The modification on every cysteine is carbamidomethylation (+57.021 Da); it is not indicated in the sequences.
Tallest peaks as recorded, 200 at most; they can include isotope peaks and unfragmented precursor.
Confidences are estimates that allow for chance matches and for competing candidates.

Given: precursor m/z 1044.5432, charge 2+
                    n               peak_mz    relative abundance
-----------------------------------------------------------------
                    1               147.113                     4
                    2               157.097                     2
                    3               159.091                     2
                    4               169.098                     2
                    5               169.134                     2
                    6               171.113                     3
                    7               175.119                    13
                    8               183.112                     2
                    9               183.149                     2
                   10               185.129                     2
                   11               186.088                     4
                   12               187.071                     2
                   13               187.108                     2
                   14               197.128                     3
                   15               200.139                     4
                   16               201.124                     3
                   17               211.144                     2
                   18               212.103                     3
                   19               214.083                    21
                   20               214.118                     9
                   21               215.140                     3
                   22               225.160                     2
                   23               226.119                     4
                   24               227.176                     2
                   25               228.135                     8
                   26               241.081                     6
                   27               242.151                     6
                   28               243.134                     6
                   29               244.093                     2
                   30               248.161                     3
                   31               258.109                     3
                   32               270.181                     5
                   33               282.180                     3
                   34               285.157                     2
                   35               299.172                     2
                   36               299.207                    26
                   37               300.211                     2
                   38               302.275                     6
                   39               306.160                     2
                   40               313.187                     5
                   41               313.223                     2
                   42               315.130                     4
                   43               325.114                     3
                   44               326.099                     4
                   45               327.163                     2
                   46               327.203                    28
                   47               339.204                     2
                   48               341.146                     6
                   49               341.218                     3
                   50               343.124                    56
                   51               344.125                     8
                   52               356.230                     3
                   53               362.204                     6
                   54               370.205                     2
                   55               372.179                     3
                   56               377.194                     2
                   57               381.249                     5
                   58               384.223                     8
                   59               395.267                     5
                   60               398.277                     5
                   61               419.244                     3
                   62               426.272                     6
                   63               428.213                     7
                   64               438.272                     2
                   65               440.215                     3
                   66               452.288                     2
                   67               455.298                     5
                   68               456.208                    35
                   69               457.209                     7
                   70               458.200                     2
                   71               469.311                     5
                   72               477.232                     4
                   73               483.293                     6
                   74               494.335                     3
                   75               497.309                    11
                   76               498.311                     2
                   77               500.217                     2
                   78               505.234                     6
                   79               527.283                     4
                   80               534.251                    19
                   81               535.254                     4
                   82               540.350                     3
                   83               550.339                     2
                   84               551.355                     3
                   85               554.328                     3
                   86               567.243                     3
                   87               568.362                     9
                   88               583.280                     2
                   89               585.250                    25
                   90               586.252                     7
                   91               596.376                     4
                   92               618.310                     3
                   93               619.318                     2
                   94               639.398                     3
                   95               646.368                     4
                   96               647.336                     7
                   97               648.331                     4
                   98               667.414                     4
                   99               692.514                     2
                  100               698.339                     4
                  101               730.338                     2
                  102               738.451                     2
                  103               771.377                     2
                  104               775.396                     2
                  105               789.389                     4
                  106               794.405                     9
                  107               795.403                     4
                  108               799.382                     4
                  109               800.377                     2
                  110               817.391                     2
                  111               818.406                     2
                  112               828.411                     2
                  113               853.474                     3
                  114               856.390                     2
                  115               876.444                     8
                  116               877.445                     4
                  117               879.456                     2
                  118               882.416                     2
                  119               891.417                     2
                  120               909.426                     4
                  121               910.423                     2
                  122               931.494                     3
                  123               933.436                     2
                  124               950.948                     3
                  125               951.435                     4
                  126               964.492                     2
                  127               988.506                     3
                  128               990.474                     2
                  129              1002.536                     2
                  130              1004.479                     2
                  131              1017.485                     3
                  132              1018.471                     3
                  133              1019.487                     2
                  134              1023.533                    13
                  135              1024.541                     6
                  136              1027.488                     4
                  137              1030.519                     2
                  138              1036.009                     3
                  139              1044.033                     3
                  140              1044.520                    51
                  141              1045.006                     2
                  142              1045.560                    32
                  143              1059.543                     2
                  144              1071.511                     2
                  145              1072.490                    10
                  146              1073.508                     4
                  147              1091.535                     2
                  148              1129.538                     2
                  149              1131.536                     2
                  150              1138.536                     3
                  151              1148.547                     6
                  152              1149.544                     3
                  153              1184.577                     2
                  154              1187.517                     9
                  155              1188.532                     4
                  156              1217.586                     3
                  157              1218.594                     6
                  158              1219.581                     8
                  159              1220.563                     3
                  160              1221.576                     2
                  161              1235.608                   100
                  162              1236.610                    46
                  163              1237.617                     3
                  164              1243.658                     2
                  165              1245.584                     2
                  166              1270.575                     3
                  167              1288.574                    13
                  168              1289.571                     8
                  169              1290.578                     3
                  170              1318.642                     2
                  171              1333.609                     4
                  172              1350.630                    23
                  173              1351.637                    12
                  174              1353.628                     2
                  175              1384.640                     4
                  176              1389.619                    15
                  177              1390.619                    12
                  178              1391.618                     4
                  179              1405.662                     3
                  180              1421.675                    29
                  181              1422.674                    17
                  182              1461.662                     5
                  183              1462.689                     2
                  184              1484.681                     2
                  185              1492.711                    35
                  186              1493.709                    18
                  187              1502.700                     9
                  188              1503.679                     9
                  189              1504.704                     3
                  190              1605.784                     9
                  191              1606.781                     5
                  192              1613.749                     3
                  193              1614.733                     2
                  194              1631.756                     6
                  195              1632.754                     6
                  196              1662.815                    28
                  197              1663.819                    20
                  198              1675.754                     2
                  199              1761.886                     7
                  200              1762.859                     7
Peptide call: VGGIVGLAADPDFTENLLMR - 99%
Modifications: none
Monoisotopic mass: 2087.0721 Da
Precursor error: -0.1 ppm
Explained intensity: 40%
Bonds covered: 14 of 19
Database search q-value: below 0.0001
Source protein: Alpha/beta hydrolase fold (Esi_0030_0156, D8LKL7)
Protein positions: 215-234
Taxon: Ectocarpus siliculosus
Identified fragments: b2 at 157.097; y1 at 175.119; b3 at 214.118; int(GGI) at 228.135; int(GLA) at 242.151; int(AAD) at 258.109; int(GIV) at 270.181; a4 at 299.207; a4 M+1 at 300.211; y2 at 306.160; int(GLAA) at 313.187; b4 at 327.203; int(NLL) at 341.218; a5 at 398.277; y3 at 419.244; b5 at 426.272; a6 at 455.298; b6 at 483.293; b7 at 596.376; y10^2+ at 618.310; y5 at 646.368; b8 at 667.414; b9 at 738.451; b10 at 853.474; y8 at 1023.533; y8 M+1 at 1024.541; y10-H2O at 1217.586; y10-NH3 at 1218.594; y10 at 1235.608; y10 M+1 at 1236.610; y10 M+2 at 1237.617; y11-NH3 at 1333.609; y11 at 1350.630; y11 M+1 at 1351.637; y12 at 1421.675; y12 M+1 at 1422.674; y13 at 1492.711; y13 M+1 at 1493.709; y14 at 1605.784; y14 M+1 at 1606.781; y15 at 1662.815; y15 M+1 at 1663.819; y16 at 1761.886

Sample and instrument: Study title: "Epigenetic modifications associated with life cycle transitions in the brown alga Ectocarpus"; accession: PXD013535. The sample material stems from Ectocarpus siliculosus. Conditions of this sample: strain: Ec32; material: histones from isolated nuclei; extract: acid-extracted histones, SDS-PAGE gel band, protease digest. Proteolysis was carried out with trypsin. Instrument used: Q Exactive HF-X. Fragmentation used: HCD.